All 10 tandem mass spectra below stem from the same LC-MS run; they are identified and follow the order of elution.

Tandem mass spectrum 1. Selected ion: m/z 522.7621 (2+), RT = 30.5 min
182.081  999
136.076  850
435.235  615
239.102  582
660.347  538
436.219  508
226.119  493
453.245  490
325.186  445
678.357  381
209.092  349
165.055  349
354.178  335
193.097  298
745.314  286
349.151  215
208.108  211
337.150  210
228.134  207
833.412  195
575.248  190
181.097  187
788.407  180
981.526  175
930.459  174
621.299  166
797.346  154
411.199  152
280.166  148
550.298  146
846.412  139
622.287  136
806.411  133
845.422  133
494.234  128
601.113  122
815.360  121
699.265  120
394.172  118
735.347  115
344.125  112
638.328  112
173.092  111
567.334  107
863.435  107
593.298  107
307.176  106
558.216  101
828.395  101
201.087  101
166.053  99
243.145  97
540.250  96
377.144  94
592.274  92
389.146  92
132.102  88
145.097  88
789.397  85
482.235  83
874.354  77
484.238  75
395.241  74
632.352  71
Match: QPVQPQQGY (firm, 99%)
Mods: none; Protein's organism: Homo sapiens; Observed mass: 1043.510 Da; Order not fixed by the main ion series: Q1-P2
Ions assigned:
182.081 → y1+
239.102 → y2+
592.274 → y5+
226.119 → b2+
325.186 → b3+
453.245 → b4+
550.298 → b5+
678.357 → b6+
806.411 → b7+
863.435 → b8+
349.151 → y3-H2O+
575.248 → y5-NH3+
208.108 → b2-H2O+
209.092 → b2-NH3+
307.176 → b3-H2O+
435.235 → b4-H2O+
436.219 → b4-NH3+
660.347 → b6-H2O+
788.407 → b7-H2O+
845.422 → b8-H2O+
846.412 → b8-NH3+
228.134 → internal VQ
354.178 → internal QPQ
411.199 → internal PQQG
482.235 → internal QPQQ
136.076 → Imm-Y

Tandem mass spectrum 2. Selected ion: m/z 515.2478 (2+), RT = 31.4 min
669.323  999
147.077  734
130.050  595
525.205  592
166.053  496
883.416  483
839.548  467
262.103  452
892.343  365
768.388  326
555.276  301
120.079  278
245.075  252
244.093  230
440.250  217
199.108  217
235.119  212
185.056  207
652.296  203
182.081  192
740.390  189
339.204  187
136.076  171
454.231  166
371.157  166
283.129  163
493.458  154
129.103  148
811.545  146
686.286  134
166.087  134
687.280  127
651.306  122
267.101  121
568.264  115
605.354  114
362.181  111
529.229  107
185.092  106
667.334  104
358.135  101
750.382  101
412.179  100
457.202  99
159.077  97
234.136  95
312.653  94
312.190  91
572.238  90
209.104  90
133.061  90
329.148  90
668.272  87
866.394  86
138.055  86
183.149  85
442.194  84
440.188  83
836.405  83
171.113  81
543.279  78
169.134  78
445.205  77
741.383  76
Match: TPIQDNVDQ (firm, 99%)
Mods: none; Protein's organism: Homo sapiens; Observed mass: 1028.481 Da; Order not fixed by the main ion series: T1-P2
Ions assigned:
147.077 → y1+
262.103 → y2+
199.108 → b2+
312.190 → b3+
440.250 → b4+
555.276 → b5+
669.323 → b6+
768.388 → b7+
883.416 → b8+
130.050 → y1-NH3+
244.093 → y2-H2O+
245.075 → y2-NH3+
457.202 → y4-H2O+
651.306 → b6-H2O+
652.296 → b6-NH3+
750.382 → b7-H2O+
866.394 → b8-NH3+
171.113 → a2+
740.390 → a7+
329.148 → internal DNV
339.204 → internal PIQ
358.135 → internal QDN
454.231 → internal PIQD

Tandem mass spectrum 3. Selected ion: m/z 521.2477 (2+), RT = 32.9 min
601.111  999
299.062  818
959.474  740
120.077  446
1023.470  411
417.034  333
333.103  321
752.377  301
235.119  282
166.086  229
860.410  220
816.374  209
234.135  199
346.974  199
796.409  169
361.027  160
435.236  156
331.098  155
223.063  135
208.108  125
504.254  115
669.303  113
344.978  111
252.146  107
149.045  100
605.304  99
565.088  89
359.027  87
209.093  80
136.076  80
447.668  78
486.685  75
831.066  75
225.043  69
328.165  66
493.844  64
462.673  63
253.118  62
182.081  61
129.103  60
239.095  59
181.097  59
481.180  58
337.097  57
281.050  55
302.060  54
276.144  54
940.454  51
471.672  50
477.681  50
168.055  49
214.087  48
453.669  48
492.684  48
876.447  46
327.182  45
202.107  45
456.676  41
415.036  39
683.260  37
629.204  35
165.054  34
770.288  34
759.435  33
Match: QPFM(+15.99)SPRY (good, 90%)
Mods: oxidation on M4; Observed mass: 1040.481 Da; Order not fixed by the main ion series: Q1-P2, M4-S5, P6-R7
Ions assigned:
182.081 → y1+
435.236 → y3+
669.303 → y5+
816.374 → y6+
860.410 → b7+
504.254 → y4-H2O+
605.304 → y5-CH4SO+
752.377 → y6-CH4SO+
208.108 → b2-H2O+
209.093 → b2-NH3+
796.409 → b7-CH4SO+
136.076 → Imm-Y

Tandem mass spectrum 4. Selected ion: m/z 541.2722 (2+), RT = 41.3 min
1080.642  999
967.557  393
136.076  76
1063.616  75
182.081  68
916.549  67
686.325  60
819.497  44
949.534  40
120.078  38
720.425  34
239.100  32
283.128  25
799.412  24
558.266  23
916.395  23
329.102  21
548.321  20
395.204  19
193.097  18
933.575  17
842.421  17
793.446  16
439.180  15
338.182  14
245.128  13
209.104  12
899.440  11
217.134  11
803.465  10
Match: HASVYQITY (good, 90%)
Mods: none; Protein's organism: Homo sapiens; Observed mass: 1080.530 Da; Order not fixed by the main ion series: H1-A2, S3-V4
Ions assigned:
182.081 → y1+
283.128 → y2+
209.104 → b2+
395.204 → b4+
558.266 → b5+
686.325 → b6+
799.412 → b7+
136.076 → Imm-Y

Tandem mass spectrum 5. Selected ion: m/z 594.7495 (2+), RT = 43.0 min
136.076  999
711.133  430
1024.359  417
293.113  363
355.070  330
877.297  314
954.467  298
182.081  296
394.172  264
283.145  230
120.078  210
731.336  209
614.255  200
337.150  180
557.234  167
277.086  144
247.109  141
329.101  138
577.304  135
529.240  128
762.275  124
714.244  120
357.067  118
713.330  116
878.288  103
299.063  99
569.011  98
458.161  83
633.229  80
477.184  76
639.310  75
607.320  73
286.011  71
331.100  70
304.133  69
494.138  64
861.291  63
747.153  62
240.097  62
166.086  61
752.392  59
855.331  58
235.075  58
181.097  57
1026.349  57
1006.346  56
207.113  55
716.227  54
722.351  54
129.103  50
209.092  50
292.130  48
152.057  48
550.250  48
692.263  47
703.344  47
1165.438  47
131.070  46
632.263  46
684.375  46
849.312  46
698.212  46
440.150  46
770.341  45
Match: EPQGYGVM(+15.99)EY (good, 90%)
Mods: oxidation on M8; Protein's organism: Homo sapiens; Observed mass: 1187.484 Da; Order not fixed by the main ion series: E1-Y5, M8-E9
Ions assigned:
182.081 → y1+
458.161 → y3+
557.234 → y4+
614.255 → y5+
632.263 → b6+
731.336 → b7+
293.113 → y2-H2O+
440.150 → y3-H2O+
550.250 → y5-CH4SO+
770.341 → y7-CH4SO+
209.092 → b2-H2O+
337.150 → b3-H2O+
394.172 → b4-H2O+
713.330 → b7-H2O+
703.344 → a7+
304.133 → internal GVM(+15.99)
136.076 → Imm-Y

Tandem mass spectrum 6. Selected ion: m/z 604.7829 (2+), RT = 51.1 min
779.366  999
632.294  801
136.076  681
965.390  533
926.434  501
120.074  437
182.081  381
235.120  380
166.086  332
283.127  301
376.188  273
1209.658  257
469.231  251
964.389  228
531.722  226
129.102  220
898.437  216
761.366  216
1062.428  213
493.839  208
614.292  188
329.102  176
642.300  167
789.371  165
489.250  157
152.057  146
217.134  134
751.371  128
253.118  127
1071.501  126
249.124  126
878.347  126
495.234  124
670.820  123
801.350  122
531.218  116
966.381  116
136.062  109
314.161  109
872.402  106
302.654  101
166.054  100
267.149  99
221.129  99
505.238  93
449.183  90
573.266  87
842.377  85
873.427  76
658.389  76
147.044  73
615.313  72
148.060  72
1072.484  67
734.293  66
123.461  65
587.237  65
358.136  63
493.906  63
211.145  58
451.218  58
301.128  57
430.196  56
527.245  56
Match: HPPHYFFTY (firm, 99%)
Mods: none; Protein's organism: Homo sapiens; Observed mass: 1207.551 Da; Order not fixed by the main ion series: P3-H4
Ions assigned:
182.081 → y1+
283.127 → y2+
430.196 → y3+
1071.501 → y8+
235.120 → b2+
469.231 → b4+
632.294 → b5+
779.366 → b6+
926.434 → b7+
527.245 → y8-H2O++
314.161 → b3-H2O+
451.218 → b4-H2O+
614.292 → b5-H2O+
761.366 → b6-H2O+
505.238 → b8-H2O++
751.371 → a6+
898.437 → a7+
221.129 → internal FT-CO
249.124 → internal FT
301.128 → internal HY
495.234 → internal PPHY
642.300 → internal PPHYF
789.371 → internal PPHYFF
136.076 → Imm-Y

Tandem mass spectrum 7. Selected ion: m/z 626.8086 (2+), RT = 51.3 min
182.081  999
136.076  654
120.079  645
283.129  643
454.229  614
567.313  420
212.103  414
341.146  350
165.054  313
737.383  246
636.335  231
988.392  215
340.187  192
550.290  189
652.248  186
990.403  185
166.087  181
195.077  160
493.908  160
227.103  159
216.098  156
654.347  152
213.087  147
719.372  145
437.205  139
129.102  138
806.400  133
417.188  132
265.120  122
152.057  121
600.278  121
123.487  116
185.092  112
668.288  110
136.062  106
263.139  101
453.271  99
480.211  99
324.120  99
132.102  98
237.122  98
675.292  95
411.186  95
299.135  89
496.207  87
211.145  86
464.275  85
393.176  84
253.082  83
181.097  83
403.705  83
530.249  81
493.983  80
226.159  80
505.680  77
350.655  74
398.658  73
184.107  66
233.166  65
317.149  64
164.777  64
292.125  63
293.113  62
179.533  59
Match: NPELLSTSQTY (firm, 99%)
Mods: none; Protein's organism: Homo sapiens; Observed mass: 1251.603 Da; Order not fixed by the main ion series: N1-P2, T7-S8
Ions assigned:
182.081 → y1+
283.129 → y2+
411.186 → y3+
212.103 → b2+
341.146 → b3+
454.229 → b4+
567.313 → b5+
654.347 → b6+
265.120 → y2-H2O+
393.176 → y3-H2O+
480.211 → y4-H2O+
668.288 → y6-H2O+
195.077 → b2-NH3+
324.120 → b3-NH3+
437.205 → b4-NH3+
550.290 → b5-NH3+
636.335 → b6-H2O+
737.383 → b7-H2O+
184.107 → a2+
216.098 → internal SQ
227.103 → internal PE
340.187 → internal PEL
453.271 → internal PELL
136.076 → Imm-Y

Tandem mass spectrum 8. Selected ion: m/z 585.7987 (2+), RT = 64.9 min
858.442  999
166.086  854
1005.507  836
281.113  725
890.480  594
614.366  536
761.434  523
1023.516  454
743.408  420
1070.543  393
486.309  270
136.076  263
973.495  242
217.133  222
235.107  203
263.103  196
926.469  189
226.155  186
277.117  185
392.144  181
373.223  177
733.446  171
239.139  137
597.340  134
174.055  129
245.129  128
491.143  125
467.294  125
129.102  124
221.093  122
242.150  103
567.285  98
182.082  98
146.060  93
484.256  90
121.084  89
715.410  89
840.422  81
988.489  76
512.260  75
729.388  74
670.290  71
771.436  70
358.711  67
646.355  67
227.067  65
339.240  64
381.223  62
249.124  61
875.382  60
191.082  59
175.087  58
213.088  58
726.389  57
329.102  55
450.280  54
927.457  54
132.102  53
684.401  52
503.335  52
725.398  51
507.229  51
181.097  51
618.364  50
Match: FPKLQFEDF (firm, 99%)
Mods: none; Protein's organism: Homo sapiens; Observed mass: 1169.583 Da; Order not fixed by the main ion series: none
Ions assigned:
166.086 → y1+
281.113 → y2+
926.469 → y7+
1023.516 → y8+
512.260 → y8++
245.129 → b2+
373.223 → b3+
486.309 → b4+
614.366 → b5+
761.434 → b6+
381.223 → b6++
890.480 → b7+
1005.507 → b8+
263.103 → y2-H2O+
392.144 → y3-H2O+
597.340 → b5-NH3+
988.489 → b8-NH3+
217.133 → a2+
226.155 → internal PK
242.150 → internal LQ
249.124 → internal FE-CO
277.117 → internal FE
339.240 → internal PKL
743.408 → internal PKLQFE

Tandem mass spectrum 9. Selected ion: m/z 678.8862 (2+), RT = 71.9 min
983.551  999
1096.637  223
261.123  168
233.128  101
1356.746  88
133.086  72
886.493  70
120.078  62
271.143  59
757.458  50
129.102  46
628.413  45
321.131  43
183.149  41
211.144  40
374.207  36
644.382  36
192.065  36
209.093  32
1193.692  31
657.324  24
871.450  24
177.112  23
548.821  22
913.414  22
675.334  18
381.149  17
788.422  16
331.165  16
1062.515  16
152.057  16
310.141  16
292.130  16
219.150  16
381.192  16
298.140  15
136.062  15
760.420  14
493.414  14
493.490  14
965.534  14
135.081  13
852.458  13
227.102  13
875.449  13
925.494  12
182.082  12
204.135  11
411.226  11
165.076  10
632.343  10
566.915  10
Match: YPLPEEIRNLL (firm, 99%)
Mods: none; Protein's organism: Homo sapiens; Observed mass: 1355.758 Da; Order not fixed by the main ion series: I7-L11
Ions assigned:
628.413 → y5+
757.458 → y6+
886.493 → y7+
983.551 → y8+
1096.637 → y9+
548.821 → y9++
1193.692 → y10+
261.123 → b2+
374.207 → b3+
965.534 → y8-H2O+
233.128 → a2+
1356.746 → precursor+
183.149 → internal PL-CO
209.093 → internal PE-H2O
211.144 → internal PL
227.102 → internal PE

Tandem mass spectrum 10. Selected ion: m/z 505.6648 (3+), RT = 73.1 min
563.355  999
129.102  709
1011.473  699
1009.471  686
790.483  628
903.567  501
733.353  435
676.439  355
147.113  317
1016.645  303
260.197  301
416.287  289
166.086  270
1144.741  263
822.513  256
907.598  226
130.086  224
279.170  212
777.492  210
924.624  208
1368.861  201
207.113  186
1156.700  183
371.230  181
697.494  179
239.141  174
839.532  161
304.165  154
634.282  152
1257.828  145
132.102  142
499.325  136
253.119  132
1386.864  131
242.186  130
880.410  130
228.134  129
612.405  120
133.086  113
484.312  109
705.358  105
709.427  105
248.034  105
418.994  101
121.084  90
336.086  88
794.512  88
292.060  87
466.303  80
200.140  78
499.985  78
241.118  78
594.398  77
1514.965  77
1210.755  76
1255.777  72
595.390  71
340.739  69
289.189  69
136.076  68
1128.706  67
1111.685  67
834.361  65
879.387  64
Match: KEIKILNIFGVIK (firm, 99%)
Mods: none; Protein's organism: Homo sapiens; Observed mass: 1513.973 Da; Order not fixed by the main ion series: none
Ions assigned:
147.113 → y1+
260.197 → y2+
416.287 → y4+
563.355 → y5+
676.439 → y6+
790.483 → y7+
903.567 → y8+
1016.645 → y9+
1144.741 → y10+
1257.828 → y11+
1386.864 → y12+
371.230 → b3+
499.325 → b4+
612.405 → b5+
839.532 → b7+
1156.700 → b10+
1255.777 → b11+
1368.861 → b12+
129.102 → y1-H2O+
130.086 → y1-NH3+
242.186 → y2-H2O+
241.118 → b2-NH3+
594.398 → b5-H2O+
822.513 → b7-NH3+
1128.706 → a10+
499.985 → precursor-NH3+++
1514.965 → precursor+
200.140 → internal LN-CO
228.134 → internal LN
304.165 → internal FGV
484.312 → internal EIKI

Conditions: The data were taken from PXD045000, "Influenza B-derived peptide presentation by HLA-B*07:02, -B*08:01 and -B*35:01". Origin (species): Homo sapiens. Cryomilled cell lysis, HLA-I immunoaffinity purification with W6/32, acid elution, RP-HPLC fractionation pooled into 9 pools, iRT peptides spiked; DDA LC-MS/MS on Q Exactive Plus. Conditions of this sample: strain: C1R.B*35:01; material: B-lymphoblastoid cells; genotype: transfected with HLA-B*35:01; treatment: uninfected; extract: HLA class I peptides immunopurified with W6/32 antibody; fraction: pool 6. Note that the peptides were measured with no protease digestion.